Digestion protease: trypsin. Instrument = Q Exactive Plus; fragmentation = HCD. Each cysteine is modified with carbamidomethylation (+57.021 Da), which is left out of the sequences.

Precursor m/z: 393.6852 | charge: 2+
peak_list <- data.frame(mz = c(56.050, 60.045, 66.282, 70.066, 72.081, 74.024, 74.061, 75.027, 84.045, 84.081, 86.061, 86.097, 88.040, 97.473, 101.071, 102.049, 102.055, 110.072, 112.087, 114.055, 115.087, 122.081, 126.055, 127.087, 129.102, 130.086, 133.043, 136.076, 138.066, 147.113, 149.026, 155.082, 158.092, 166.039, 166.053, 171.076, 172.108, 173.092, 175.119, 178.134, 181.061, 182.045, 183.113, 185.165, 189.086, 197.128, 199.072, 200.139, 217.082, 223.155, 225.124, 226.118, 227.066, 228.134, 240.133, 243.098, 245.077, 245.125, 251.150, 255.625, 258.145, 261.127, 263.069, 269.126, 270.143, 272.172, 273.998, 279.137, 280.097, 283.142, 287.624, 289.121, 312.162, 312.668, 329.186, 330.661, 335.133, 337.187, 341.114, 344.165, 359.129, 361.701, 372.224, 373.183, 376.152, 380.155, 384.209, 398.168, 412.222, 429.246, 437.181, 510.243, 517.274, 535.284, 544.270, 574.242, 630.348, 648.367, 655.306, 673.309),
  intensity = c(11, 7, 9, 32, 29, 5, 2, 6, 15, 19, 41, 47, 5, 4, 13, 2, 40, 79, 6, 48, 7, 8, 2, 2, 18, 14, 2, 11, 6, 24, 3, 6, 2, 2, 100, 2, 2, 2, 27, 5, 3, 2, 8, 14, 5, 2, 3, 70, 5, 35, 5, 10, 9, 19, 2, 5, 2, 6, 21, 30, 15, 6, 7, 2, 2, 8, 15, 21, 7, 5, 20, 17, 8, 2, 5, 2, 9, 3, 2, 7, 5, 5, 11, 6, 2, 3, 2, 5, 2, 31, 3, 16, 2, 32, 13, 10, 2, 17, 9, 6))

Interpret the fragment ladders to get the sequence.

For precursor m/z 393.6852 and charge 2+: neutral mass 785.356 Da.

For the y series, read from the C-terminus and start from water plus a proton (19.018):
y1 147.113: +128.095 = K
y3 372.224: +225.111 = a gap (could be P + Q, in either order)
y4 429.246: +57.022 = G
y5 544.270: +115.024 = D
y6 673.309: +129.039 = E
Step from the last y ion to MH+: 113.05 = A with the terminal +42.01

The b series goes from the N-terminus, and its starting value is a proton (1.007):
b1 114.055: +113.048 = A with the terminal +42.01
b2 243.098: +129.043 = E

The steps fix [Acetyl]-AEDG{225.111}K, where a mass stands for residues that they leave open.

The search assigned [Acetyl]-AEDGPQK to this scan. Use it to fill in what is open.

225.111: PQ, 225.111 by calculation
Whole peptide: calculated 785.356 Da, measured 785.356.

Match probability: 0.99
Fragment assignments:
ion	m/z
b(1)	114.06
a(1)	86.06
immonium E	102.06
immonium P	70.07
y(4)	429.25
y(1)	147.11
immonium K-17	84.08
y(1)-18	129.10
y(2)-17	258.15
immonium E-18	84.05
y(1)-17	130.09
immonium Q	101.07
y(5)	544.27
y(3)	372.22
y(6)-18	655.31
y(6)	673.31
int(GPQ)	283.14
int(DGPQ)	398.17
b(2)	243.10
immonium D	88.04
y(4)-17	412.22